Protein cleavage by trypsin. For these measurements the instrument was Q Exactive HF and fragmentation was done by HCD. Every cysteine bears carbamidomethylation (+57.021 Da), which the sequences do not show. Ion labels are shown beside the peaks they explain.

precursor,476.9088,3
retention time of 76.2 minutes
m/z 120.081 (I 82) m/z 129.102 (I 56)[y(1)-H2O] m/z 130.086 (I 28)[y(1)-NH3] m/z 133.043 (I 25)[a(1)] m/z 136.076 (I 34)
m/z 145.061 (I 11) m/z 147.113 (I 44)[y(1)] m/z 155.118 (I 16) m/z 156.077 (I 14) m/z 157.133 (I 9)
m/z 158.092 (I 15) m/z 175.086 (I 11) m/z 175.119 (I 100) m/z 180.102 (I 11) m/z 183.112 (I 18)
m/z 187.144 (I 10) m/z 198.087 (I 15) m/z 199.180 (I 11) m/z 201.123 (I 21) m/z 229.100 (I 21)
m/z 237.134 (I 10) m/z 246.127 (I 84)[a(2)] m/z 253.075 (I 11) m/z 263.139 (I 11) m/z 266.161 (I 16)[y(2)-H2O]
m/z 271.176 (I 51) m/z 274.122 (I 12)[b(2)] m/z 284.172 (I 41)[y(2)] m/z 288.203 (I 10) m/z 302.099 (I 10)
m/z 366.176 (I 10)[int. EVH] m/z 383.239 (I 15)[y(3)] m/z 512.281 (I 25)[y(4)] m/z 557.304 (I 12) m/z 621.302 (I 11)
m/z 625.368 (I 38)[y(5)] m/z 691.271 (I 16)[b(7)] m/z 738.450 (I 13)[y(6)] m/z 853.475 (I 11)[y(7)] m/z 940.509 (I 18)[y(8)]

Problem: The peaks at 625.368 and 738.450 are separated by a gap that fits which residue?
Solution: The peaks are 113.082 apart, matching leucine or isoleucine (L/I) with residue mass 113.084.

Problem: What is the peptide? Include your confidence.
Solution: CLGSASDLLEVHK 0.99

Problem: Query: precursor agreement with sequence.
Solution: Calculation gives m/z 476.9099, hence an error of -2.3 ppm.